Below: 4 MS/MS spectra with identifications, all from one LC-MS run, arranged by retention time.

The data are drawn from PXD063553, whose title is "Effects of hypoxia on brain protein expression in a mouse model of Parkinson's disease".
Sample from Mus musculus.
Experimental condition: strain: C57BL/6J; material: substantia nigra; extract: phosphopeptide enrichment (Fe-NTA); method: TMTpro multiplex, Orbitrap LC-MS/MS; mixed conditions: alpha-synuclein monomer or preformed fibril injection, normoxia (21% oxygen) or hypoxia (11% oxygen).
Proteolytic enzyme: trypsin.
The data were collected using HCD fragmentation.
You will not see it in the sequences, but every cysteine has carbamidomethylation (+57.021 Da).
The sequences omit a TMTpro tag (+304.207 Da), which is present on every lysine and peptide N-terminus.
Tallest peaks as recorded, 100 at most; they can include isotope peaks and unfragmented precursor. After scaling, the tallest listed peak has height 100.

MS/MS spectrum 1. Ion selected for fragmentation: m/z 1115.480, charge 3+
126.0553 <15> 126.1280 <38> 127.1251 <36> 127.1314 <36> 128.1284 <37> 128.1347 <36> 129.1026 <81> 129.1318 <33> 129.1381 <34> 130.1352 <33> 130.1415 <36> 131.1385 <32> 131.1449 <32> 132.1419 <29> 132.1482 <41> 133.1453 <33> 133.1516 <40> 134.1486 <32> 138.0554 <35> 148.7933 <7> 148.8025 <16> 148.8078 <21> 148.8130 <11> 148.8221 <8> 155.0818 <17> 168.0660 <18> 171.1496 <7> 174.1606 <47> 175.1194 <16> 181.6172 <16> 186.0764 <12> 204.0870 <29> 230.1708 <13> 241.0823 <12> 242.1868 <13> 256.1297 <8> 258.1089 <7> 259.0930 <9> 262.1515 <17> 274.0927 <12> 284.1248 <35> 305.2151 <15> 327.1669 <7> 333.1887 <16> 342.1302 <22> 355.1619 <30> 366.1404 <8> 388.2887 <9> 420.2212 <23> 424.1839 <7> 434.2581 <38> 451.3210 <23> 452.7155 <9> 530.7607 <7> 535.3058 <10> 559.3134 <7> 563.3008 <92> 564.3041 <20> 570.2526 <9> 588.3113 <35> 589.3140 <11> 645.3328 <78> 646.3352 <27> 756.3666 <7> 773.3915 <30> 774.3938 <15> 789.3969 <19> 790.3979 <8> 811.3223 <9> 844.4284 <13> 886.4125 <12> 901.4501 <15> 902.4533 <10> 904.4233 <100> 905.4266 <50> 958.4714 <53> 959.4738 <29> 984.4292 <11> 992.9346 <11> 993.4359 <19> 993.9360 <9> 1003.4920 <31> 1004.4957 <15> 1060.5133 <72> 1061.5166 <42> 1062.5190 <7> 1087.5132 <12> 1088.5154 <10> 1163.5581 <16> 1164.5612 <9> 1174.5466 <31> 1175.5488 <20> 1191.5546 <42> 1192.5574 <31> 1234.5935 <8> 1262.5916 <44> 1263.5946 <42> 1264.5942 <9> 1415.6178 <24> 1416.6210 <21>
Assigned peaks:
m/z 904.4233: b5
m/z 563.3008: b2
m/z 645.3328: y7
m/z 1060.5133: b7
m/z 958.4714: y11
m/z 905.4266: b5 M+1
m/z 1262.5916: b9
m/z 1061.5166: b7 M+1
m/z 1191.5546: b8
m/z 1263.5946: b9 M+1
m/z 132.1482: tag reporter
m/z 133.1516: tag reporter
m/z 434.2581: b1
m/z 126.1280: tag reporter
m/z 128.1284: tag reporter
m/z 128.1347: tag reporter
m/z 127.1314: tag reporter
m/z 130.1415: tag reporter
m/z 127.1251: tag reporter
m/z 588.3113: y6
m/z 284.1248: internal PGE
m/z 129.1381: tag reporter
m/z 133.1453: tag reporter
m/z 129.1318: tag reporter
m/z 130.1352: tag reporter
m/z 131.1449: tag reporter
m/z 131.1385: tag reporter
m/z 134.1486: tag reporter
m/z 1192.5574: b8 M+1
m/z 1003.4920: b6
m/z 1174.5466: y13
m/z 773.3915: y8
m/z 355.1619: internal APGE
m/z 132.1419: tag reporter
m/z 959.4738: y11 M+1
m/z 646.3352: y7 M+1
m/z 1415.6178: y16-H3PO4
m/z 420.2212: y4
m/z 342.1302: internal PED
m/z 1416.6210: y16-H3PO4 M+1
m/z 564.3041: b2 M+1
m/z 1175.5488: y13 M+1
m/z 789.3969: b4
m/z 993.4359: y22-H3PO4²⁺ M+1
m/z 155.0818: internal PG
m/z 262.1515: y2
m/z 1163.5581: a8
m/z 175.1194: y1
m/z 333.1887: y3
m/z 1004.4957: b6 M+1
m/z 901.4501: y10
m/z 305.2151: cleaved tag
m/z 774.3938: y8 M+1
m/z 844.4284: y9
m/z 1087.5132: y12
m/z 886.4125: b5-H2O
m/z 992.9346: y22-H3PO4²⁺
m/z 589.3140: y6 M+1
m/z 535.3058: a2
m/z 902.4533: y10 M+1
m/z 1088.5154: y12 M+1
m/z 570.2526: internal PGEASQ
m/z 1264.5942: b9 M+2
m/z 993.9360: y22-H3PO4²⁺ M+2
m/z 1164.5612: a8 M+1
m/z 1234.5935: a9
m/z 790.3979: b4 M+1
m/z 256.1297: internal PAS
m/z 327.1669: internal PASA
m/z 258.1089: internal GEA
m/z 1062.5190: b7 M+2
m/z 756.3666: y8-NH3
Possible peptides:
1. EEPEDVGMAPGEASQGS[+79.9663]DSEGGAQGPASASR | 90%
2. EEPEDVGMAPGEAS[+79.9663]QGSDSEGGAQGPASASR | 10%
Calculated mass: 3343.4108 Da; Organism: Mus musculus

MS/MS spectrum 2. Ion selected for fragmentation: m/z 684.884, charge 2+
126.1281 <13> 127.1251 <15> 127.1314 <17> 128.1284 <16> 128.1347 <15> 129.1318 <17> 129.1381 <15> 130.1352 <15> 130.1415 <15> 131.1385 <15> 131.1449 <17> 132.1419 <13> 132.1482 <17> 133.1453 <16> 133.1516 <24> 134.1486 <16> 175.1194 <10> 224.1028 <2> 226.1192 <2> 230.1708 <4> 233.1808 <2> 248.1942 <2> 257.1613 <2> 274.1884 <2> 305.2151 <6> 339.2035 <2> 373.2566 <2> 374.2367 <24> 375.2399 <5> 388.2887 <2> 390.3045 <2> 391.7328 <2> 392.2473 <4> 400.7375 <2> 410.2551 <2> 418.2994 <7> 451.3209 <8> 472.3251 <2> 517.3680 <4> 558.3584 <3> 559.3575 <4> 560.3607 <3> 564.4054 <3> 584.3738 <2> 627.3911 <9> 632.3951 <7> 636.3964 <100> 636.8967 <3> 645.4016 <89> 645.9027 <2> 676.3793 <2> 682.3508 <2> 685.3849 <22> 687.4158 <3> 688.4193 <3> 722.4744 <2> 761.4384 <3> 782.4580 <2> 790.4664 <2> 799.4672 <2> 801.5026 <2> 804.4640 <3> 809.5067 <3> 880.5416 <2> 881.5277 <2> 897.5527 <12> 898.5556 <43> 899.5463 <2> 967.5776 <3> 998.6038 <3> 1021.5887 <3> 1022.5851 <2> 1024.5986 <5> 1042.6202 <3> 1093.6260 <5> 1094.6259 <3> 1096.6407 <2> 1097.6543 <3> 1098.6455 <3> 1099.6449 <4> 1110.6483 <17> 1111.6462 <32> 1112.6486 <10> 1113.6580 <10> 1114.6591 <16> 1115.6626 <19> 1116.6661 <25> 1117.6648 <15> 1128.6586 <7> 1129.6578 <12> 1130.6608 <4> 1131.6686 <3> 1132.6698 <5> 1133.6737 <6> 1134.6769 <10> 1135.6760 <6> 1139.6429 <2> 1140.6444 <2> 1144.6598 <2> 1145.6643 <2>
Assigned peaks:
m/z 133.1516: tag reporter
m/z 127.1314: tag reporter
m/z 132.1482: tag reporter
m/z 129.1318: tag reporter
m/z 131.1449: tag reporter
m/z 133.1453: tag reporter
m/z 128.1284: tag reporter
m/z 134.1486: tag reporter
m/z 129.1381: tag reporter
m/z 130.1415: tag reporter
m/z 130.1352: tag reporter
m/z 128.1347: tag reporter
m/z 131.1385: tag reporter
m/z 127.1251: tag reporter
m/z 126.1281: tag reporter
m/z 132.1419: tag reporter
m/z 897.5527: y8
m/z 175.1194: y1
m/z 305.2151: cleaved tag
m/z 559.3575: y5
m/z 687.4158: y6
m/z 257.1613: y2-NH3
m/z 682.3508: b3
m/z 799.4672: b5-H3PO4
m/z 373.2566: y3
m/z 584.3738: b3-H3PO4
m/z 274.1884: y2
m/z 472.3251: y4
Possible peptides:
1. S[+79.9663]PLQSVVVR | 90%
Calculated mass: 1367.7499 Da; Organism: Mus musculus

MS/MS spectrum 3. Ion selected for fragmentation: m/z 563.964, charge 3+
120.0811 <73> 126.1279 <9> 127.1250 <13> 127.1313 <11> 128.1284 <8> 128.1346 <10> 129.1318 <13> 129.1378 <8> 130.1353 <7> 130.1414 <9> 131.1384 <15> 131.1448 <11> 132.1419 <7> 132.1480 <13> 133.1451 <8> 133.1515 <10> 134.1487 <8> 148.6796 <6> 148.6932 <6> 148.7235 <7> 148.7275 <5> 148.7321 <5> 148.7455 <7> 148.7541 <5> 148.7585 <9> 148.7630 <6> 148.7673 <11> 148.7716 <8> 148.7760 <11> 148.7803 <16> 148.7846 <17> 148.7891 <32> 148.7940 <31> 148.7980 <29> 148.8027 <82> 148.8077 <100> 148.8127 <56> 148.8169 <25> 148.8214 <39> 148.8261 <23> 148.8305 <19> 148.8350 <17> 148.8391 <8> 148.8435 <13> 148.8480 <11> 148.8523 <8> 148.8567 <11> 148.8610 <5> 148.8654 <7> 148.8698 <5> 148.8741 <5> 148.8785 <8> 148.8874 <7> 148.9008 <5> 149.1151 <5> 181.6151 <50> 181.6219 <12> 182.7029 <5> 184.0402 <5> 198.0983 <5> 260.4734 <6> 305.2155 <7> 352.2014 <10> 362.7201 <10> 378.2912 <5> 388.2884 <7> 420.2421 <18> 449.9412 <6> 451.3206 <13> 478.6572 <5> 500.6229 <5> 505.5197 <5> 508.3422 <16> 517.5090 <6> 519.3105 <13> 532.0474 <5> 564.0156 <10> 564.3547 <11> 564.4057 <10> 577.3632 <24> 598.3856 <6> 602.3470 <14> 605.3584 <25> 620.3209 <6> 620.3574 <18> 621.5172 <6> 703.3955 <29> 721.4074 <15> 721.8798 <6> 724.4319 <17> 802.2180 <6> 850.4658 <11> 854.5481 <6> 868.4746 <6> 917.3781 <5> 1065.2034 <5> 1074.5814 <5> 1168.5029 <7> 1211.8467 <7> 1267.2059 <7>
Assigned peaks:
m/z 120.0811: Imm-F
m/z 703.3955: b4-H2O
m/z 577.3632: y3-H3PO4
m/z 420.2421: b1
m/z 620.3574: b3
m/z 724.4319: y4-H3PO4
m/z 508.3422: y2
m/z 131.1384: tag reporter
m/z 721.4074: b4
m/z 602.3470: b3-H2O
m/z 451.3206: y1
m/z 132.1480: tag reporter
m/z 129.1318: tag reporter
m/z 127.1250: tag reporter
m/z 519.3105: b2
m/z 131.1448: tag reporter
m/z 127.1313: tag reporter
m/z 850.4658: b5-H2O
m/z 133.1515: tag reporter
m/z 128.1346: tag reporter
m/z 362.7201: y4-H3PO4²⁺
m/z 130.1414: tag reporter
m/z 126.1279: tag reporter
m/z 128.1284: tag reporter
m/z 134.1487: tag reporter
m/z 129.1378: tag reporter
m/z 133.1451: tag reporter
m/z 305.2155: cleaved tag
m/z 132.1419: tag reporter
m/z 130.1353: tag reporter
m/z 868.4746: b5
Possible peptides:
1. DVTTFFS[+79.9663]GK | 99%
Calculated mass: 1688.8672 Da; Organism: Mus musculus

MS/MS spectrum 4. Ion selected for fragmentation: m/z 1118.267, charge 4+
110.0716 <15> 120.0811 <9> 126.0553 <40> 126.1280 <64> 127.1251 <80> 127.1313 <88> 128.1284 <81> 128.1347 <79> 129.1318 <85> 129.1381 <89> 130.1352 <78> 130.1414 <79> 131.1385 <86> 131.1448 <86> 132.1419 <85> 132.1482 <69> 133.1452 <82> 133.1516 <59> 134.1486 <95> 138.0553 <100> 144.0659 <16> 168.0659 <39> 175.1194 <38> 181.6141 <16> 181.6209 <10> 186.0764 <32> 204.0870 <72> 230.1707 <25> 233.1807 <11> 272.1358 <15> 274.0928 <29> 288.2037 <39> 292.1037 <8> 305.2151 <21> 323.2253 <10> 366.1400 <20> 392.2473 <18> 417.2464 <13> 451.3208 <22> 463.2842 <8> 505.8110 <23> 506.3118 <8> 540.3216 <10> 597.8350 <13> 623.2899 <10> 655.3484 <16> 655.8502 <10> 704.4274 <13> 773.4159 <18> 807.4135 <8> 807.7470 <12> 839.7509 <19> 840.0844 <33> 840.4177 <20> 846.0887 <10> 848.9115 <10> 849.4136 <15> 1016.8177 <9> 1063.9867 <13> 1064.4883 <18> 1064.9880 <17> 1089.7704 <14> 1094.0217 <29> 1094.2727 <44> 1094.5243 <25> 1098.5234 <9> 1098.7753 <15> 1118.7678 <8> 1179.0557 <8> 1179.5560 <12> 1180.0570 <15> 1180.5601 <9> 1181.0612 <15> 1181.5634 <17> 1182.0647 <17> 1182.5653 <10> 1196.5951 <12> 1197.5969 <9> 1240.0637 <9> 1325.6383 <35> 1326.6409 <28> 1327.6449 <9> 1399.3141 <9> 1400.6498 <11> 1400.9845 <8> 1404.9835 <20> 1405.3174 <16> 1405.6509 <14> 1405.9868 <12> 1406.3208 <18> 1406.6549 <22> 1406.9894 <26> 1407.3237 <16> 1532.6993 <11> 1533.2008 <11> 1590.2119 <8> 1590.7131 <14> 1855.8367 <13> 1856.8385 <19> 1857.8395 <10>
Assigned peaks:
m/z 134.1486: tag reporter
m/z 129.1381: tag reporter
m/z 127.1313: tag reporter
m/z 131.1385: tag reporter
m/z 131.1448: tag reporter
m/z 132.1419: tag reporter
m/z 129.1318: tag reporter
m/z 133.1452: tag reporter
m/z 128.1284: tag reporter
m/z 127.1251: tag reporter
m/z 130.1414: tag reporter
m/z 128.1347: tag reporter
m/z 130.1352: tag reporter
m/z 132.1482: tag reporter
m/z 126.1280: tag reporter
m/z 133.1516: tag reporter
m/z 288.2037: y2
m/z 175.1194: y1
m/z 1325.6383: y10
m/z 1326.6409: y10 M+1
m/z 505.8110: b4²⁺
m/z 305.2151: cleaved tag
m/z 1856.8385: y14 M+1
m/z 773.4159: y6
m/z 392.2473: b1
m/z 1064.4883: y16²⁺ M+1
m/z 1064.9880: y16²⁺ M+2
m/z 655.3484: b7-H3PO4²⁺
m/z 849.4136: b10-H3PO4²⁺ M+1
m/z 110.0716: Imm-H
m/z 1063.9867: y16²⁺
m/z 417.2464: y3
m/z 597.8350: b6-H3PO4²⁺
m/z 1855.8367: y14
m/z 1196.5951: y9
m/z 848.9115: b10-H3PO4²⁺
m/z 655.8502: b7-H3PO4²⁺ M+1
m/z 1857.8395: y14 M+2
m/z 540.3216: b5-H3PO4²⁺
m/z 1197.5969: y9 M+1
m/z 1327.6449: y10 M+2
m/z 120.0811: Imm-F
m/z 506.3118: b4²⁺ M+1
m/z 463.2842: b2
Possible peptides:
1. SAKDS[+79.9663]DDEEEVVHVDRDHFMDEFFEQVEEIR | 99%
Calculated mass: 4469.0292 Da; Organism: Mus musculus